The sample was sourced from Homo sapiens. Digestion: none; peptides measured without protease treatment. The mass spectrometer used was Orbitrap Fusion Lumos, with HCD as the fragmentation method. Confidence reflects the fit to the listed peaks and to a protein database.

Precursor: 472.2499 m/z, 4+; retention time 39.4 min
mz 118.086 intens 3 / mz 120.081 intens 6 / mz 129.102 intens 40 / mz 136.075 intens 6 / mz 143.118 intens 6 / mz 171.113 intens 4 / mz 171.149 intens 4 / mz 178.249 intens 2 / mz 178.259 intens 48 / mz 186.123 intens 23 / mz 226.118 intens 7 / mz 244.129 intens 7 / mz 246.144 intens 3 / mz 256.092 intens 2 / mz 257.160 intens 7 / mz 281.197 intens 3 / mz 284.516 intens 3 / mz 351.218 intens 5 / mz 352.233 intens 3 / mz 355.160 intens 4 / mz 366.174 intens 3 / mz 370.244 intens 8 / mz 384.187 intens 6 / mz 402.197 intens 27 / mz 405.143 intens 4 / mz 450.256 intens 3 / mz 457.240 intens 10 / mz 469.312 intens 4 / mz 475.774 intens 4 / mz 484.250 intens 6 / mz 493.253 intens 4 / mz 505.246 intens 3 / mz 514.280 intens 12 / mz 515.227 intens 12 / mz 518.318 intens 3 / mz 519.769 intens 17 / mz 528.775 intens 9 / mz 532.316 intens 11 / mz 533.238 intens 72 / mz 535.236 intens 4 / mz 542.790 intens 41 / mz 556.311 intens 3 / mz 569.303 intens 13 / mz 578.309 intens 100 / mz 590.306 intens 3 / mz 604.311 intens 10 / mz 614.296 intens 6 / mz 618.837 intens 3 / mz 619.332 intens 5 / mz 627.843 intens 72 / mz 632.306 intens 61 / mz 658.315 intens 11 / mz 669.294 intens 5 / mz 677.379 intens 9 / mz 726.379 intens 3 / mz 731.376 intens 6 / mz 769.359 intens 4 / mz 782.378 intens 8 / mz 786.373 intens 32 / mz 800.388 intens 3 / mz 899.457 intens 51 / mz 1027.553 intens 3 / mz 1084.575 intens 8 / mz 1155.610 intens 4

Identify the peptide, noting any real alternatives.
KGSEMVVAGKLQDRGPDV (near certain)

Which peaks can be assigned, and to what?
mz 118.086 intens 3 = y1 / mz 120.081 intens 6 = ? / mz 129.102 intens 40 = ? / mz 136.075 intens 6 = ? / mz 143.118 intens 6 = internal VA-CO / mz 171.113 intens 4 = internal VA / mz 171.149 intens 4 = ? / mz 178.249 intens 2 = ? / mz 178.259 intens 48 = ? / mz 186.123 intens 23 = b2 / mz 226.118 intens 7 = ? / mz 244.129 intens 7 = ? / mz 246.144 intens 3 = ? / mz 256.092 intens 2 = ? / mz 257.160 intens 7 = internal AGK / mz 281.197 intens 3 = ? / mz 284.516 intens 3 = ? / mz 351.218 intens 5 = ? / mz 352.233 intens 3 = ? / mz 355.160 intens 4 = ? / mz 366.174 intens 3 = ? / mz 370.244 intens 8 = internal KLQ / mz 384.187 intens 6 = b4-H2O / mz 402.197 intens 27 = b4 / mz 405.143 intens 4 = internal GSEM / mz 450.256 intens 3 = ? / mz 457.240 intens 10 = ? / mz 469.312 intens 4 = ? / mz 475.774 intens 4 = ? / mz 484.250 intens 6 = ? / mz 493.253 intens 4 = ? / mz 505.246 intens 3 = a5 / mz 514.280 intens 12 = y9^2 / mz 515.227 intens 12 = b5-H2O / mz 518.318 intens 3 = ? / mz 519.769 intens 17 = ? / mz 528.775 intens 9 = ? / mz 532.316 intens 11 = ? / mz 533.238 intens 72 = b5 / mz 535.236 intens 4 = ? / mz 542.790 intens 41 = y10^2 / mz 556.311 intens 3 = ? / mz 569.303 intens 13 = y11-H2O^2 / mz 578.309 intens 100 = y11^2 / mz 590.306 intens 3 = b17^3 / mz 604.311 intens 10 = a6 / mz 614.296 intens 6 = b6-H2O / mz 618.837 intens 3 = y12-H2O^2 / mz 619.332 intens 5 = y12-NH3^2 / mz 627.843 intens 72 = y12^2 / mz 632.306 intens 61 = b6 / mz 658.315 intens 11 = y6 / mz 669.294 intens 5 = ? / mz 677.379 intens 9 = y13^2 / mz 726.379 intens 3 = ? / mz 731.376 intens 6 = b7 / mz 769.359 intens 4 = ? / mz 782.378 intens 8 = ? / mz 786.373 intens 32 = y7 / mz 800.388 intens 3 = ? / mz 899.457 intens 51 = y8 / mz 1027.553 intens 3 = y9 / mz 1084.575 intens 8 = y10 / mz 1155.610 intens 4 = y11

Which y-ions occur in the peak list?
y1, y6, y7, y8, y9, y10, y11, y12 and y13.

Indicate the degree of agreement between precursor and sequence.
The calculated m/z equals 472.2505; accordingly, the error equals -1.2 ppm.

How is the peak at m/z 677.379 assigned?
m/z 677.379, ion y13^2, the last 13 residues (VVAGKLQDRGPDV), charge 2+.